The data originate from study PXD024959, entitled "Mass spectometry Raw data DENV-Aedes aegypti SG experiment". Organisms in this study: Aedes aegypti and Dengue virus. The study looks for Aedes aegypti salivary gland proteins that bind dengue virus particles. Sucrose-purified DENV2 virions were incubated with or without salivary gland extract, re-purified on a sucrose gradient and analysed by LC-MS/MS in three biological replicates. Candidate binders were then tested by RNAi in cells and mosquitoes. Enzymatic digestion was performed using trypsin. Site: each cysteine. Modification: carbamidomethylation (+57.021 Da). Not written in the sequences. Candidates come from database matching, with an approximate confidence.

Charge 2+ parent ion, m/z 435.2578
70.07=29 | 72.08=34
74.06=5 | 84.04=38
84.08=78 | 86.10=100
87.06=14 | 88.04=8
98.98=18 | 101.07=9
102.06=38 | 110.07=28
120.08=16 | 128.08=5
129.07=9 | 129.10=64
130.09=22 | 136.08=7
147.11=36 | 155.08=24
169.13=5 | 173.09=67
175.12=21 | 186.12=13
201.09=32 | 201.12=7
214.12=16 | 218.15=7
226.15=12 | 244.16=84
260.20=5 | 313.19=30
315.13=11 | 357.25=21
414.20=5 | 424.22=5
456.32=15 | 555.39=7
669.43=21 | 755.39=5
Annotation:
| m/z | ion |
|---|---|
| 70.07 | imm P |
| 72.08 | imm V |
| 84.04 | imm E-H2O |
| 84.08 | imm K-NH3 |
| 86.10 | imm L/I |
| 87.06 | imm N |
| 102.06 | imm E |
| 129.10 | y1-H2O |
| 130.09 | y1-NH3 |
| 147.11 | y1 |
| 173.09 | a2 |
| 186.12 | internal NV-CO |
| 201.09 | b2 |
| 214.12 | internal NV |
| 226.15 | y2-H2O |
| 244.16 | y2 |
| 313.19 | internal NVV |
| 315.13 | b3 |
| 357.25 | y3 |
| 414.20 | b4 |
| 456.32 | y4 |
| 555.39 | y5 |
| 669.43 | y6 |
ID: AENVVLPK
ID confidence: confident
PTMs: none
Calculated mass: 868.5018 Da
Share of listed intensity explained: 81%
Bonds covered: 6 of 7
Neutral mass: 868.501 Da